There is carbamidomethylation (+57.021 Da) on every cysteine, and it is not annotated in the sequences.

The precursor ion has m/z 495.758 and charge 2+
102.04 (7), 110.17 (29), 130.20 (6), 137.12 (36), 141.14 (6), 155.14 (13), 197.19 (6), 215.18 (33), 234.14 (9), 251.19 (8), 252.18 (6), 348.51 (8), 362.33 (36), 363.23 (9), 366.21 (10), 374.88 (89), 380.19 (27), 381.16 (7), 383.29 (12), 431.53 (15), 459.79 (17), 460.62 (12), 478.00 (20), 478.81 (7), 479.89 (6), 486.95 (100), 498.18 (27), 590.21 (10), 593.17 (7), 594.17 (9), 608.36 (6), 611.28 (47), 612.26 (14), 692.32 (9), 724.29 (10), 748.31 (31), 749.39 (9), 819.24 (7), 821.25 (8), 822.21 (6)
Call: ELHLDNNK(+8)
ID confidence: 99%
Modifications: a heavy SILAC label on K8; Matched intensity: 74%; Bonds covered: 6 of 7; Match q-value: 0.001
Marked peaks: 102.04 = a1; 110.17 = imm. H; 137.12 = y1-H2O; 155.14 = y1; 215.18 = a2; 251.19 = y2-H2O; 366.21 = y3-NH3; 374.88 = y6++; 380.19 = b3; 381.16 = b3 isotope; 383.29 = y3; 431.53 = y7++; 486.95 = parent-H2O++; 498.18 = y4; 590.21 = b5-H2O; 593.17 = y5-H2O; 608.36 = b5; 611.28 = y5; 612.26 = y5 isotope; 748.31 = y6; 749.39 = y6 isotope; 819.24 = b7-NH3

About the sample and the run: Sample organism: Sus scrofa domesticus. The enzyme used for digestion was trypsin. Acquired on Orbitrap Fusion Lumos with HCD. MS2 resolution: low (0.5 m/z tolerance).